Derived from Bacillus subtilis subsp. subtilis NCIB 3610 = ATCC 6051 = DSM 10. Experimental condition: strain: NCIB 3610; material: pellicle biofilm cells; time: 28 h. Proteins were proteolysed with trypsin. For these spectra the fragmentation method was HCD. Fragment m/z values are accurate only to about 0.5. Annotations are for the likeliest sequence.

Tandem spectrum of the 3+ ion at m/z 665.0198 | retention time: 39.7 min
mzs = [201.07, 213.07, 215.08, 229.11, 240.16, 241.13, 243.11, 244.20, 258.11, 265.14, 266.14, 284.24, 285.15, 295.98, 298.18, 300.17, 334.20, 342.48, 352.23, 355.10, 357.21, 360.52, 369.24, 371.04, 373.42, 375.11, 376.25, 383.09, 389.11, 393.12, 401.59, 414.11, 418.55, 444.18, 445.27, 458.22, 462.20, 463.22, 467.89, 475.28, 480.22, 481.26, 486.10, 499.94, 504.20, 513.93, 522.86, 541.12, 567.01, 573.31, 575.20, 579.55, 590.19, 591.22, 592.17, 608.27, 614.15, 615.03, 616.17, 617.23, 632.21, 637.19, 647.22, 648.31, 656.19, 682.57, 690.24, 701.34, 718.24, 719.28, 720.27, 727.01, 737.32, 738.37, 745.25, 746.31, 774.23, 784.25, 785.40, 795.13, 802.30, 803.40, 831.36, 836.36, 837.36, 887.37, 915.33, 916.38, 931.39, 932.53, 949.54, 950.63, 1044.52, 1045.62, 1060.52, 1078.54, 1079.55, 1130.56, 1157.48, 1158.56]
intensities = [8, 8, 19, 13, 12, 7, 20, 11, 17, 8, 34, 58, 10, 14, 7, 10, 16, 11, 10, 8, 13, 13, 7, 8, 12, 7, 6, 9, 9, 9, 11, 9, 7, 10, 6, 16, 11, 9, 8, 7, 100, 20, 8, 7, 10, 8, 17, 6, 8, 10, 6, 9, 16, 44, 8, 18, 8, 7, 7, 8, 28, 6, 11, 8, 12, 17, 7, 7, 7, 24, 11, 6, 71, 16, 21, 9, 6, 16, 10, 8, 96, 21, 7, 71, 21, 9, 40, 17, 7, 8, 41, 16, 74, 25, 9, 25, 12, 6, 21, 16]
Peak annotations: 284.24 [y2] | 383.09 [y3] | 480.22 [y4] | 608.27 [y5] | 737.32 [y6] | 369.24 [y6²⁺] | 836.36 [y7] | 949.54 [y8] | 475.28 [y8²⁺] | 1078.54 [y9] | 389.11 [b3] | 504.20 [b4] | 575.20 [b5] | 632.21 [b6] | 745.25 [b7] | 802.30 [b8] | 401.59 [b8²⁺] | 915.33 [b9] | 458.22 [b9²⁺] | 1044.52 [b10] | 522.86 [b10²⁺] | 1157.48 [b11] | 579.55 [b11²⁺] | 266.14 [y2-H2O] | 462.20 [y4-H2O] | 591.22 [y5-NH3] | 719.28 [y6-H2O] | 931.39 [y8-H2O] | 932.53 [y8-NH3] | 371.04 [b3-H2O] | 486.10 [b4-H2O] | 614.15 [b6-H2O] | 784.25 [b8-H2O] | 481.26 [y4 13C] | 592.17 [y5-NH3 13C] | 738.37 [y6 13C] | 746.31 [b7 13C] | 785.40 [b8-H2O 13C] | 803.40 [b8 13C] | 837.36 [y7 13C] | 916.38 [b9 13C] | 950.63 [y8 13C] | 1045.62 [b10 13C] | 1079.55 [y9 13C] | 1158.56 [b11 13C]
Top hit: KMEDAGLGIELVEQPVHK
Assignment confidence: almost certain
Not ruled out: n/a
Modifications: none
Elemental formula: C87H145N23O28S
Precursor mass error: +1.3 ppm
Share of listed intensity explained: 68%
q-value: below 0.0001
Taxon: Bacillus subtilis
Measured neutral mass: 1992.038 Da